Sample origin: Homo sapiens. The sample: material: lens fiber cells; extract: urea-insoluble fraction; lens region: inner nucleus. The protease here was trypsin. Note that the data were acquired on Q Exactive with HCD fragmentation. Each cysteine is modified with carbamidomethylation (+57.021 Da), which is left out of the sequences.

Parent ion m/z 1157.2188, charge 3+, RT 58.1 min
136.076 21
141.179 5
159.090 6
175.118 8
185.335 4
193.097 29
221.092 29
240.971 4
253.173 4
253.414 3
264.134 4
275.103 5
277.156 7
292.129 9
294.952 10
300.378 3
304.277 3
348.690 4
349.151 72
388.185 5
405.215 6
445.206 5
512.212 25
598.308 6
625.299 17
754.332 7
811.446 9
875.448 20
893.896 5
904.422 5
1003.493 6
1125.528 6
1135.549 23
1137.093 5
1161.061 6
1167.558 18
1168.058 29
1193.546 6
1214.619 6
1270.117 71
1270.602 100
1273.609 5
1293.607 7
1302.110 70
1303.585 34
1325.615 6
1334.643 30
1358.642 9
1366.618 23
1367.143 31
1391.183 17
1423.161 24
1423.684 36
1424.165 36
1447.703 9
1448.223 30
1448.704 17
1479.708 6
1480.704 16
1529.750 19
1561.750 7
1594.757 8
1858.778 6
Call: GYQYLLEPGDFRHWNEWGAFQPQM[+15.9949]QSLR
ID confidence: doubtful
Precursor neutral mass: 3468.635 Da
Fragment assignments:
136.076 21 imm Y
141.179 5 unknown
159.090 6 imm W
175.118 8 y1
185.335 4 unknown
193.097 29 a2
221.092 29 b2
240.971 4 unknown
253.173 4 unknown
253.414 3 unknown
264.134 4 unknown
275.103 5 unknown
277.156 7 unknown
292.129 9 unknown
294.952 10 unknown
300.378 3 unknown
304.277 3 unknown
348.690 4 unknown
349.151 72 b3
388.185 5 unknown
405.215 6 internal-QYL
445.206 5 unknown
512.212 25 b4
598.308 6 unknown
625.299 17 b5
754.332 7 unknown
811.446 9 y7-CH4SO
875.448 20 y7
893.896 5 unknown
904.422 5 unknown
1003.493 6 y8
1125.528 6 unknown
1135.549 23 y18-CH4SO++
1137.093 5 unknown
1161.061 6 unknown
1167.558 18 y18++
1168.058 29 y18++ isotope
1193.546 6 unknown
1214.619 6 unknown
1270.117 71 unknown
1270.602 100 unknown
1273.609 5 unknown
1293.607 7 y21-NH3++
1302.110 70 y21++
1303.585 34 unknown
1325.615 6 unknown
1334.643 30 unknown
1358.642 9 unknown
1366.618 23 y22++
1367.143 31 unknown
1391.183 17 unknown
1423.161 24 y23++
1423.684 36 unknown
1424.165 36 unknown
1447.703 9 y12-NH3
1448.223 30 unknown
1448.704 17 unknown
1479.708 6 y24++
1480.704 16 unknown
1529.750 19 y13-CH4SO
1561.750 7 unknown
1594.757 8 unknown
1858.778 6 unknown